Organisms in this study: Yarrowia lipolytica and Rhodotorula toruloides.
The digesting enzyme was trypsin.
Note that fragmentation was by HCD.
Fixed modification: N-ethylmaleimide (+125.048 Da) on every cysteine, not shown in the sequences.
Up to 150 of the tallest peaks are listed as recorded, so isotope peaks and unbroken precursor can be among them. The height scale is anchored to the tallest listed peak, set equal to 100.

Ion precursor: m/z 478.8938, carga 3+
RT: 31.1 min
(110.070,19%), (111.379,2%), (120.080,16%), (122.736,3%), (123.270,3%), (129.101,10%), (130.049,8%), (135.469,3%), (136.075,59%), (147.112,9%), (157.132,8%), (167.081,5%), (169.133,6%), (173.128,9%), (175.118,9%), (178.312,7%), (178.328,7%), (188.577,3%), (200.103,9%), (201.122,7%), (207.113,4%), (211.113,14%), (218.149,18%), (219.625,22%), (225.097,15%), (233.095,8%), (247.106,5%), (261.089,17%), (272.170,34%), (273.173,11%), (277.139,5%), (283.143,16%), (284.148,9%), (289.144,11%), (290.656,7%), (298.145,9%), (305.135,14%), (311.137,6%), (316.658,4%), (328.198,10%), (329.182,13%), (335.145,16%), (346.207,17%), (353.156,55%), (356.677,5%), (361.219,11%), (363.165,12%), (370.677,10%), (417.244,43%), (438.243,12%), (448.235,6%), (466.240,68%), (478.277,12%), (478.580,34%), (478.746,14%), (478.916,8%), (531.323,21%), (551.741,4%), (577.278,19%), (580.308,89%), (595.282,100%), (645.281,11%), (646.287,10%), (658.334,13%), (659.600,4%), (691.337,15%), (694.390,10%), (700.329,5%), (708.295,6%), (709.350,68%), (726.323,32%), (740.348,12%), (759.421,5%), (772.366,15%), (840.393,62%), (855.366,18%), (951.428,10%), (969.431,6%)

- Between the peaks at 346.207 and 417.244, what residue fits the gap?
  The gap amounts to 71.037; the matching residue is alanine (A) at residue mass 71.037.

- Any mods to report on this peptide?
  No reportable modification.

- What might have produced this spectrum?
  HSQIEMEYAQAK
Confidence: high

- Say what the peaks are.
  595.28 = b5, 580.31 = y5, 709.35 = y6, 466.24 = b4, 840.39 = y7, 136.08 = Y immonium, 353.16 = b3, 417.24 = y4, 726.32 = b6, 577.28 = b5-H2O, 110.07 = H immonium, 855.37 = b7, 218.15 = y2, 261.09 = EM internal, 346.21 = y3, 335.15 = b3-H2O, 691.34 = y6-H2O, 225.10 = b2, 329.18 = y3-NH3, 438.24 = a4, 363.17 = YAQ internal, 129.10 = y1-H2O, 951.43 = y8-H2O, 328.20 = y3-H2O, 200.10 = AQ internal, 147.11 = y1, 298.15 = b5^2, 233.10 = EM-CO internal, 201.12 = y2-NH3, 290.66 = y5^2, 969.43 = y8

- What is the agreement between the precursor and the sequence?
  Against the calculated m/z of 478.8942, the error is -0.9 ppm.

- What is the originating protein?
  FGENESH: predicted gene_2.118 protein (FGENESH: predicted gene_2.118, A0A0K3C8A0, Rhodotorula toruloides), residues 229 to 240; the same sequence is also encoded elsewhere (other genes: 3).

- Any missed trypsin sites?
  There are none.